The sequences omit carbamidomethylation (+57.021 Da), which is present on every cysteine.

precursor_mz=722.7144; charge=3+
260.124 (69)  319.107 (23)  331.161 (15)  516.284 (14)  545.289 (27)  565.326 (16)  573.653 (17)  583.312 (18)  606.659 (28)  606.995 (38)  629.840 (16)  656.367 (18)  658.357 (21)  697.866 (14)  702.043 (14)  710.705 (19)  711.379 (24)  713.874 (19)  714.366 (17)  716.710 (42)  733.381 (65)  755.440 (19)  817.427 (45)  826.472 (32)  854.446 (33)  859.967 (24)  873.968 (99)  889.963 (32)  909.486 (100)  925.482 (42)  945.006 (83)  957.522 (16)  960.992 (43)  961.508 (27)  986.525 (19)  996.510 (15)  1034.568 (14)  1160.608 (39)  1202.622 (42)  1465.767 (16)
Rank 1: RKDGQYGLIEPHAPAIAATGT (confidence 90%)
Formula: C95H152N28O30 | Calculated monoisotopic mass: 2165.1229 Da | Error: -0.7 ppm | Bonds covered: 8 of 20 | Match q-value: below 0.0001 | Precursor neutral mass: 2165.121 Da | Residues whose order the peaks leave open: R1-I9, P14-A15, T19-T21
Assignments:
* 260.124 = y3-H2O
* 331.161 = y4-H2O
* 516.284 = b9++
* 697.866 = b12++
* 716.710 = p-H2O+++
* 733.381 = b13++
* 817.427 = b15++
* 873.968 = b16++
* 909.486 = y10
* 945.006 = b18++
* 986.525 = b19-H2O++
* 996.510 = y20-H2O++
* 1160.608 = b10
* 1465.767 = b13

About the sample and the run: The analysed material came from Myxococcus xanthus. Conditions of this sample: material: cells; treatment: biotin 100 µM and cephalexin 35 µg/ml; time: 4 h; medium: 1% CTT liquid medium; extract: streptavidin enrichment of biotinylated proteins, on-bead tryptic digest. The digesting enzyme was trypsin. The spectra come from Orbitrap Exploris 480, and fragmentation was by HCD.